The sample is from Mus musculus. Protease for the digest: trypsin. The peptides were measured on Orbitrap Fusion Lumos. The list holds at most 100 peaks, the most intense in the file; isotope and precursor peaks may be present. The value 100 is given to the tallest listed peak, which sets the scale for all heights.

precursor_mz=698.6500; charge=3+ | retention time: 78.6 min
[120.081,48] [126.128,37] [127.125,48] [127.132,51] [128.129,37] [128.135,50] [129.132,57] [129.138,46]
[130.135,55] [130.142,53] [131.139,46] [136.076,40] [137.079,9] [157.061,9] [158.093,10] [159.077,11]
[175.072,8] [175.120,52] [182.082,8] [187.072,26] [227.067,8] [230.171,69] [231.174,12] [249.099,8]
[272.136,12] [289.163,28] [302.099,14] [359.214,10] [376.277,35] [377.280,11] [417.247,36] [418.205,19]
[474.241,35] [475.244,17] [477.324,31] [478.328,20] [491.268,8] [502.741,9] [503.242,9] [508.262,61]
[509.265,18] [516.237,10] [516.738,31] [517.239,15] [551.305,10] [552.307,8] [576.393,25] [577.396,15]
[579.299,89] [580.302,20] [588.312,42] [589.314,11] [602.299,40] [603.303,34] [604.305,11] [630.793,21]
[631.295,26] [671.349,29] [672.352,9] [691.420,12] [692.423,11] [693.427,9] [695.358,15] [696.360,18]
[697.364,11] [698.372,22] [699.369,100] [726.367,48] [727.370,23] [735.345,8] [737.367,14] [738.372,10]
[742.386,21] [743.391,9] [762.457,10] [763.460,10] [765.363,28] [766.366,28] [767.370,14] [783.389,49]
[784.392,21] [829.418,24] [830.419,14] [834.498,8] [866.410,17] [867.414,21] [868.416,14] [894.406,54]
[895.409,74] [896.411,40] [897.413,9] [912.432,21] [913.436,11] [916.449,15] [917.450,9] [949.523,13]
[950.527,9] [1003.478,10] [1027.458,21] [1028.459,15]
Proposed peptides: {"(+229.16)-YDAFGEDSSSAM(+15.99)GIENR": "99%"}
Modified residues: a TMT 6/10/11-plex tag on the N-terminus and oxidation on M12; Elemental formula: C84[13C]4H133N22[15N]O34S; Intensity explained: 57%; From protein: Nucleolar protein 58 (Nop58, Q6DFW4); Residues: 372-388; Species: Mus musculus
Annotated peaks: b3 = 579.30; intact tag = 230.17; b2 = 508.26; reporter ion = 129.13; reporter ion = 130.14; reporter ion = 130.14; y1 = 175.12; reporter ion = 127.13; reporter ion = 128.14; b5 = 783.39; b4 = 726.37; immonium F = 120.08; reporter ion = 127.13; reporter ion = 129.14; reporter ion = 131.14; y5 = 588.31; immonium Y = 136.08; reporter ion = 128.13; reporter ion = 126.13; y6-CH4SO = 671.35; y2 = 289.16; y8-CH4SO = 829.42; b4 13C = 727.37; a4 = 698.37; y7-CH4SO = 742.39; b5 13C = 784.39; b7 = 1027.46; b6 = 912.43; b3 13C = 580.30; y3 = 418.21; b2 13C = 509.27; b7 13C = 1028.46; y9-CH4SO = 916.45; y8-CH4SO 13C = 830.42; int(GED) = 302.10; intact tag 13C = 231.17; y2-NH3 = 272.14; b6 13C = 913.44; y5 13C = 589.31; a3 = 551.31; y10-CH4SO = 1003.48; y1-NH3 = 158.09; y7-CH4SO 13C = 743.39; y6-CH4SO 13C = 672.35; y9-CH4SO 13C = 917.45; immonium Y 13C = 137.08; y6 = 735.35
Probably mixed in: (+229.16)-EDQYEHLDAADVTK(+229.16) (3+, m/z 698.03): y1 = 376.28; b2 = 474.24; y2 = 477.32; y3 = 576.39; b3 = 602.30; y4 = 691.42; y5 = 762.46; b4 = 765.36; b5 = 894.41